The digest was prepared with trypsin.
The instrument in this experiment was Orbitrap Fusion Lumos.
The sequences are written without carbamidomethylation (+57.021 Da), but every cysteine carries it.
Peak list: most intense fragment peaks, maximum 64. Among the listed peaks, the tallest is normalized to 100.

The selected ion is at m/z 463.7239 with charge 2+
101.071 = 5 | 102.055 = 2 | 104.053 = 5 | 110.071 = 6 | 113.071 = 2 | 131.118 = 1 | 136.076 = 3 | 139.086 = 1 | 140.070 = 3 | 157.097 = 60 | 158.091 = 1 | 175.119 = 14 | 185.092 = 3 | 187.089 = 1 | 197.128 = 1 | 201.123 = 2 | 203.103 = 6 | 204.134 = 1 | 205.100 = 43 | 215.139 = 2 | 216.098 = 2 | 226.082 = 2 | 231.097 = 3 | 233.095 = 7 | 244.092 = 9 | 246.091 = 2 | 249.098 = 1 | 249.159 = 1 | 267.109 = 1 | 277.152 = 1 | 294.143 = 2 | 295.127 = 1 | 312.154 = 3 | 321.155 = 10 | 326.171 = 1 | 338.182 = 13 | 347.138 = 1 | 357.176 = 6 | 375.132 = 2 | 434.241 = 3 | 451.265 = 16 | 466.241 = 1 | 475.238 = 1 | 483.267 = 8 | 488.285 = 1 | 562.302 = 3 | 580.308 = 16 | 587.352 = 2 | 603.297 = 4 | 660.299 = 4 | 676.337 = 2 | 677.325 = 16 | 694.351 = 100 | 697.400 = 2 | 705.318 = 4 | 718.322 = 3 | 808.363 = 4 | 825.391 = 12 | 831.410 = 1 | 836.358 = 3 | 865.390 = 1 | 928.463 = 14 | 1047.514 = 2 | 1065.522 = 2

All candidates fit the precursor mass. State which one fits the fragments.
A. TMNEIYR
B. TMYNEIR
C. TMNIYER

A, which is TMNEIYR. Number of matched b and y ions: 8 for A, 4 for B and 6 for C.

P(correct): 0.99
Interpreted peaks: 694.35 is y5, 205.10 is a2, 580.31 is y4, 451.27 is y3, 677.33 is y5-NH3, 175.12 is y1, 338.18 is y2, 825.39 is y6, 321.16 is y2-NH3, 244.09 is int(NE), 233.10 is b2, 357.18 is int(NEI), 104.05 is imm. M, 808.36 is y6-NH3, 562.30 is y4-H2O, 136.08 is imm. Y, 434.24 is y3-NH3, 226.08 is int(NE-H2O), 216.10 is int(NE-CO), 676.34 is y5-H2O, 246.09 is int(MN), 102.06 is imm. E, 375.13 is int(MNE), 277.15 is int(IY), 158.09 is y1-NH3, 347.14 is b3, 249.16 is int(IY-CO)